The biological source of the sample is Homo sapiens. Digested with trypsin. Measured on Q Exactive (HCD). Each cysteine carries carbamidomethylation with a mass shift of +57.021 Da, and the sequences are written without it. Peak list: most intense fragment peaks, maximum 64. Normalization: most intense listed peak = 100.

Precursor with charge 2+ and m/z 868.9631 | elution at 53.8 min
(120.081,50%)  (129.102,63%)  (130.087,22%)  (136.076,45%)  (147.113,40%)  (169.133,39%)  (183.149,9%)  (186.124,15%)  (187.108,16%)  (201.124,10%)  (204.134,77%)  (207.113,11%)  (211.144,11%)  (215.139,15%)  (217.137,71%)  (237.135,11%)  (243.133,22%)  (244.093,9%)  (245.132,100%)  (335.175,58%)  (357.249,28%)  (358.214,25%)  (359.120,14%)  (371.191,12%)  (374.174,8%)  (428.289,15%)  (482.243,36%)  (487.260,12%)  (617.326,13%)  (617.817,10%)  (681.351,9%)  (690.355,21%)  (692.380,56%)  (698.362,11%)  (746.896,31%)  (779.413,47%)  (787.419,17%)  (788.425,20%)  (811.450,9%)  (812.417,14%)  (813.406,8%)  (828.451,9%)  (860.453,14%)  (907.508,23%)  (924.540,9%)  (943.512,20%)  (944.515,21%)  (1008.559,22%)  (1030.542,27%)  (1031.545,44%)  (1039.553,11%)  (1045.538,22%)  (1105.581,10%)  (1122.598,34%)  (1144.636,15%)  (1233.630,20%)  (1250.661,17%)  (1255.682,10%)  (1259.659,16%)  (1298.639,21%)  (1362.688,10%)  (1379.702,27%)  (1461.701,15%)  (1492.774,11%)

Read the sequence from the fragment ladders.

Given a precursor m/z of 868.9631 and a charge of 2+, the neutral mass equals 1735.912 Da.

Starting from water plus a proton (19.018), the y series reads from the C-terminus:
y1 147.113: +128.095 = K
y2 204.134: +57.021 = G
y3 335.175: +131.041 = M
y4 482.243: +147.068 = F
y6 692.380: +210.137 = possibly L/I + P (order not shown)
y7 779.413: +87.033 = S
y8 907.508: +128.095 = K
y9 1008.559: +101.051 = T
y10 1122.598: +114.039 = N
y11 1250.661: +128.063 = Q
y12 1379.702: +129.041 = E
y13 1492.774: +113.072 = L/I
Beyond the last y ion, up to the whole peptide (MH+): 244.14 = an unassigned stretch

b-ion ladder, read starting at the N-terminus, from a single proton (1.007):
b2 245.132: +244.125 = possibly F + P, or L/I + M (order not shown)
b3 358.214: +113.082 = L/I
b4 487.260: +129.046 = E
b? 1045.538: +558.278 = an unassigned stretch
b? 1255.682: +210.144 = possibly L/I + P (order not shown)

Sequence with mass gaps: {244.125}LEQNTKS{210.144}FMGK. L = Leu or Ile.

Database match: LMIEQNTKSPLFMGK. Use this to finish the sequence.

244.125 Da is LM, whose residues add up to 244.125.
210.144 Da is PL, whose residues add up to 210.137.
Calculated mass 1735.900 Da; observed 1735.912 Da.

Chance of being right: 90%
Fragment ions: 245.132 is b2, 204.134 is y2, 217.137 is a2, 129.102 is y1-H2O, 335.175 is y3, 692.380 is y6, 120.081 is F immonium, 779.413 is y7, 147.113 is y1, 482.243 is y4, 1122.598 is y10, 746.896 is y13(2+), 1379.702 is y12, 358.214 is b3, 907.508 is y8, 130.087 is y1-NH3, 243.133 is int(IE), 1008.559 is y9, 1045.538 is b9, 690.355 is y12(2+), 1233.630 is y11-NH3, 1250.661 is y11, 187.108 is y2-NH3, 215.139 is int(IE-CO), 186.124 is y2-H2O, 812.417 is y14(2+), 860.453 is precursor-NH3(2+), 487.260 is b4, 371.191 is int(IEQ), 1492.774 is y13, 211.144 is int(PL), 1105.581 is y10-NH3, 1255.682 is b11, 183.149 is int(PL-CO), 681.351 is y12-H2O(2+), 374.174 is int(MIE)